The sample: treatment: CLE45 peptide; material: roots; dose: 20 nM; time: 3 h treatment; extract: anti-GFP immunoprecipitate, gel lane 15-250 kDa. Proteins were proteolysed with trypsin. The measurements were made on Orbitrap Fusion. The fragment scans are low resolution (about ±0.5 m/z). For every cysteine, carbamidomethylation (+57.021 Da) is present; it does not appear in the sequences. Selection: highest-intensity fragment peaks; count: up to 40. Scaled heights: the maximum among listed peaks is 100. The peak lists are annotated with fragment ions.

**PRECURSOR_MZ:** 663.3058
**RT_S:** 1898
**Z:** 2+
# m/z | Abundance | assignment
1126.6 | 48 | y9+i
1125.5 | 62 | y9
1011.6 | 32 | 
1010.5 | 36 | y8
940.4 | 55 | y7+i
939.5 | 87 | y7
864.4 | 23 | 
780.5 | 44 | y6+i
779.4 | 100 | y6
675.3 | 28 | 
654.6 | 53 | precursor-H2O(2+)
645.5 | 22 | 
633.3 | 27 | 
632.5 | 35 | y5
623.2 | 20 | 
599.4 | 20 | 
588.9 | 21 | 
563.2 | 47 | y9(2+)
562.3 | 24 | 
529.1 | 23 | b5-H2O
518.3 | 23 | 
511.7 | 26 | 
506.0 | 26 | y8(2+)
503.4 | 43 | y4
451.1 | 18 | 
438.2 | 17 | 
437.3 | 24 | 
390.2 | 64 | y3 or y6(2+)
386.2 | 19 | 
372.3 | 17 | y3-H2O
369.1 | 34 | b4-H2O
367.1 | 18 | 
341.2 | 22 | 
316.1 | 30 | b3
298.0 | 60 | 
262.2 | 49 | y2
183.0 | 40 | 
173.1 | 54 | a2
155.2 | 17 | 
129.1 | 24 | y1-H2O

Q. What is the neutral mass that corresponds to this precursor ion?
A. 1324.597 Da, calculated as (m/z − 1.00728) × 2.

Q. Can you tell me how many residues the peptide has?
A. 11 residues long.

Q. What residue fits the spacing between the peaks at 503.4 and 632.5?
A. The spacing of 129.1 matches glutamate (E), whose residue mass is 129.0.

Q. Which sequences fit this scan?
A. EADACFEIKDK - 0.99

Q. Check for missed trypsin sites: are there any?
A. Missed cleavage count: 1; located after K9.

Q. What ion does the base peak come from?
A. The ion y6 accounts for m/z 779.4: the last 6 residues (FEIKDK), charge 1+.